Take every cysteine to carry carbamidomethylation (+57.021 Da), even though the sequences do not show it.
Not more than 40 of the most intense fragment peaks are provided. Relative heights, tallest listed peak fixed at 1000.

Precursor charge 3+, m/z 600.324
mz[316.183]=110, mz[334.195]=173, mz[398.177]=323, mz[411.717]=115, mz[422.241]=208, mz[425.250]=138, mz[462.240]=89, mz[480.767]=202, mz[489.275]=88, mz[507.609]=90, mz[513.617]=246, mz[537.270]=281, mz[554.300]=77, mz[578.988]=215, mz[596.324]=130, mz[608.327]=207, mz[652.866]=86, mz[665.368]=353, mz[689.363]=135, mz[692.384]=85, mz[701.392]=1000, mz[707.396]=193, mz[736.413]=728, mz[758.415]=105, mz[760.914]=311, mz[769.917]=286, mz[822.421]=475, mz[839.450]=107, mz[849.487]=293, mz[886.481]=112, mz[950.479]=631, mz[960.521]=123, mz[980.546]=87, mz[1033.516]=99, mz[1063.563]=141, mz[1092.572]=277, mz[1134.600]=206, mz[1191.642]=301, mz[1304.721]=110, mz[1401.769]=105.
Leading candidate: M(+15.99)IHPIVDQLAKDFAGK
Estimated probability: 0.99
Not ruled out: none
Chemical formula: C81H131N21O23S; Cleavages seen: 11 of 15; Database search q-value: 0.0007; Measured neutral mass: 1797.950 Da; Stretches of unproven order: M1-I2, F13-K16
Identified fragments: 411.717: b7^2+; 422.241: y4; 425.250: y8^2+; 480.767: y9-NH3^2+; 489.275: y9^2+; 513.617: y14^3+; 537.270: y5; 578.988: precursor-CH4SO^3+; 596.324: y11^2+; 608.327: b5; 652.866: y12^2+; 665.368: y6; 689.363: b12^2+; 692.384: y13-H2O^2+; 701.392: y13^2+; 707.396: b6; 760.914: y14-H2O^2+; 769.917: y14^2+; 822.421: b7; 849.487: y8; 886.481: b8-CH4SO; 950.479: b8; 960.521: y9-NH3; 1063.563: b9; 1092.572: y10; 1134.600: b10; 1191.642: y11; 1304.721: y12; 1401.769: y13

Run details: The biological source of the sample is Arabidopsis thaliana. Experimental condition: strain: Col-0; time: 2.5 weeks growth; medium: soil, 16 hour photoperiod. Digestion of the proteins employed trypsin. The instrument was Q Exactive.